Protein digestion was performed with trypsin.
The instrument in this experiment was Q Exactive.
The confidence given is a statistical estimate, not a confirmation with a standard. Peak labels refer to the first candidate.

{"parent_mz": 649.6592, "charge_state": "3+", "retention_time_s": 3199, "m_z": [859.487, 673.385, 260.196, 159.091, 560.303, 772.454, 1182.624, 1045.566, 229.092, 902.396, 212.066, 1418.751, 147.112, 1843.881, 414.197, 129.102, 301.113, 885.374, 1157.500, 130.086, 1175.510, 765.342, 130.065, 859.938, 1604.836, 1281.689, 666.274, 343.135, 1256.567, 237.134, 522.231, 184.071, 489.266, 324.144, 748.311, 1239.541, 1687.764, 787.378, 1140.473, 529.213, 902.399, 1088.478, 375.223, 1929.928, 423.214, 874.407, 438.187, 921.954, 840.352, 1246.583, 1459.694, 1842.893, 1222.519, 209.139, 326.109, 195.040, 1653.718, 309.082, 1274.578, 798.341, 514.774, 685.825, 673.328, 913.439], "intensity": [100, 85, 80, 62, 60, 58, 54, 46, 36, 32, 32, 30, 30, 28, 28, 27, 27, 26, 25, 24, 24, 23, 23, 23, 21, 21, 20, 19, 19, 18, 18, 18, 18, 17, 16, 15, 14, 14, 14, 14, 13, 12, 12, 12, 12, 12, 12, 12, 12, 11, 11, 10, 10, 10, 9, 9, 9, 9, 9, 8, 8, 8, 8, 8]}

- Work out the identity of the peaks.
  m/z 129.102: y1-H2O+
m/z 130.086: y1-NH3+
m/z 147.112: y1+
m/z 159.091: Imm-W
m/z 209.139: HV-CO internal
m/z 212.066: b2-NH3+
m/z 229.092: b2+
m/z 237.134: HV internal
m/z 260.196: y2+
m/z 301.113: AND internal
m/z 324.144: WH internal
m/z 326.109: b3-NH3+
m/z 343.135: b3+
m/z 375.223: y3+
m/z 414.197: IAND internal
m/z 423.214: WHV internal
m/z 438.187: NWH internal
m/z 489.266: y4+
m/z 514.774: y9-NH3++
m/z 529.213: b4+
m/z 560.303: y5+
m/z 666.274: b5+
m/z 673.385: y6+
m/z 685.825: b11-NH3++
m/z 748.311: b6-NH3+
m/z 765.342: b6+
m/z 772.454: y7+
m/z 859.487: y8+
m/z 859.938: y14++
m/z 874.407: a7+
m/z 885.374: b7-NH3+
m/z 902.399: b7+
m/z 1045.566: y9+
m/z 1088.478: b8+
m/z 1157.500: b9-H2O+
m/z 1175.510: b9+
m/z 1182.624: y10+
m/z 1246.583: a10+
m/z 1256.567: b10-H2O+
m/z 1274.578: b10+
m/z 1281.689: y11+
m/z 1418.751: y12+
m/z 1604.836: y13+
m/z 1687.764: b14+

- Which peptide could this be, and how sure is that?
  {"NNNWHVHWSVIANDLK": "99%"}

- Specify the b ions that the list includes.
  b2, b3, b4, b5, b6, b7, b8, b9, b10 and b14.